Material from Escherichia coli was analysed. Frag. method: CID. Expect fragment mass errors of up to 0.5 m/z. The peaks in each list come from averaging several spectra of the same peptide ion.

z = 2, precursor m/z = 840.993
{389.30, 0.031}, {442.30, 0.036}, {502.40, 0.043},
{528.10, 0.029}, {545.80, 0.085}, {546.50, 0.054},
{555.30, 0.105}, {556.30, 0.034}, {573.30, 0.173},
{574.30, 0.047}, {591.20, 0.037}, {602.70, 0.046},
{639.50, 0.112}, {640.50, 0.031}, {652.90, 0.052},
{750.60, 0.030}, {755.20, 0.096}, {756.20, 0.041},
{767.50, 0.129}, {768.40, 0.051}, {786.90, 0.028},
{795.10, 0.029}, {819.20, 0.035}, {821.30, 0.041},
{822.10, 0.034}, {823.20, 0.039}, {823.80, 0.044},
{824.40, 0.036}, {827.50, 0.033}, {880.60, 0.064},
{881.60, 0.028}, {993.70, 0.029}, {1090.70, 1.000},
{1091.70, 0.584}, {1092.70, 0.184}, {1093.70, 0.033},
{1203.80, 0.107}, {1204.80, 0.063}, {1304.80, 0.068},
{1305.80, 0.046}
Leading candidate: TAGFTLPLLQHLITR (very high)
PTMs: none | Monoisotopic mass: 1679.9723 Da | Backbone bonds with an ion: 10 of 14
Peak identities: 389.30: y3; 502.40: y4; 545.80: y9^2; 573.30: b6-18; 639.50: y5; 640.50: y5 iso1; 652.90: y11^2; 755.20: y13^2; 767.50: y6; 768.40: y6 iso1; 880.60: y7; 881.60: y7 iso1; 993.70: y8; 1090.70: y9; 1091.70: y9 iso1; 1203.80: y10; 1204.80: y10 iso1; 1304.80: y11; 1305.80: y11 iso1